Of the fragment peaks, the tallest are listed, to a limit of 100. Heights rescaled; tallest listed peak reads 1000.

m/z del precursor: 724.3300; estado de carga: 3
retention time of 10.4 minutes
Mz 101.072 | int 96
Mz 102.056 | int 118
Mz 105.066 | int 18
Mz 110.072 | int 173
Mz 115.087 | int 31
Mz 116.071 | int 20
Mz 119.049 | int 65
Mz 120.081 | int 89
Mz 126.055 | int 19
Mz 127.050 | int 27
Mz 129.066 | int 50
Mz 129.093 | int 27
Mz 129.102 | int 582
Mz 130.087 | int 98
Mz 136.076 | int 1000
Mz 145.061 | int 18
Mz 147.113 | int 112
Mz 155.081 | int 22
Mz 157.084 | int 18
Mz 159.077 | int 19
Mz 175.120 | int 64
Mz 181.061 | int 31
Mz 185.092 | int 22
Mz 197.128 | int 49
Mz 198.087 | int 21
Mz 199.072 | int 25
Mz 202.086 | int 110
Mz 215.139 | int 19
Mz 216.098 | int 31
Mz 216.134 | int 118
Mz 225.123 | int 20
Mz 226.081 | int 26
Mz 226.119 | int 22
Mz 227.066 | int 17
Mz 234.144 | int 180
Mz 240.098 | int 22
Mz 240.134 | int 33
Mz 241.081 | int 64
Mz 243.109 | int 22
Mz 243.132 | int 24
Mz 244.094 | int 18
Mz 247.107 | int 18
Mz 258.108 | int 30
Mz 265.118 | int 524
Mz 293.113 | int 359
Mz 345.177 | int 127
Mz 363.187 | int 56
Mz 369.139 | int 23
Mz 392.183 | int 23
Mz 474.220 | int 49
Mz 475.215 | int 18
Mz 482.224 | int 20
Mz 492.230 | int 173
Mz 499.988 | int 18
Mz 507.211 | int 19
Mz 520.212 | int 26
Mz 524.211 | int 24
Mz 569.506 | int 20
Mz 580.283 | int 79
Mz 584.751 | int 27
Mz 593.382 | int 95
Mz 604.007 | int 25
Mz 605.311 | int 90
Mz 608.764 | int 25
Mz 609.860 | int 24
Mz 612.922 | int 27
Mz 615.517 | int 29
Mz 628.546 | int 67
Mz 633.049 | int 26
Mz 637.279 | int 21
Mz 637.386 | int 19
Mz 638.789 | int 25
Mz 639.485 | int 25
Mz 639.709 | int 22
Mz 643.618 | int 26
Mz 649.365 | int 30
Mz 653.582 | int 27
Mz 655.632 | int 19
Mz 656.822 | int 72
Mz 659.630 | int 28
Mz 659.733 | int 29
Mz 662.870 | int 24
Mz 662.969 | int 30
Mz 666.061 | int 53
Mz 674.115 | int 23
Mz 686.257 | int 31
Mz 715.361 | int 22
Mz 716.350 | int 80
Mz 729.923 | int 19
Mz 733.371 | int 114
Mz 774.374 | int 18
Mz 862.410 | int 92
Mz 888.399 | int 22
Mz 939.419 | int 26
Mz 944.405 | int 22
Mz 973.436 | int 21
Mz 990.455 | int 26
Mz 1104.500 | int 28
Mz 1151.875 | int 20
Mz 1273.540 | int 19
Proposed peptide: YEVSKSENENQEQIEESK at M+1
Confidence: 75%
Could also be: YEVSKSEN(deam)ENQEQIEESK (confidence 10%)
Either deamidation, or the instrument picked a heavier isotope.
Protein match: Protein disulfide-isomerase TMX3 (TMX3, Q96JJ7); Location: 410-427; Measured neutral mass: 2169.968 Da (M+1 peak)
Peak identities, assuming the first: 147.113 = y1, 234.144 = y2, 363.187 = y3, 492.230 = y4, 605.311 = y5, 733.371 = y6, 862.410 = y7, 293.113 = b2, 392.183 = b3, 129.102 = y1-18, 130.087 = y1-17, 216.134 = y2-18, 345.177 = y3-18, 474.220 = y4-18, 715.361 = y6-18, 716.350 = y6-17, 973.436 = y8-17, 608.764 = y10-17^2, 265.118 = a2, 215.139 = internal-IE-28, 216.098 = internal-EN-28, 225.123 = internal-IE-18, 226.081 = internal-EN-18, 240.098 = internal-QE-18, 243.109 = internal-NQ, 243.132 = internal-IE, 244.094 = internal-EN, 258.108 = internal-QE, 101.072 = Imm-Q, 102.056 = Imm-E, 136.076 = Imm-Y

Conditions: Sample organism: Homo sapiens. The proteins underwent trypsin digestion. Frag. method: HCD.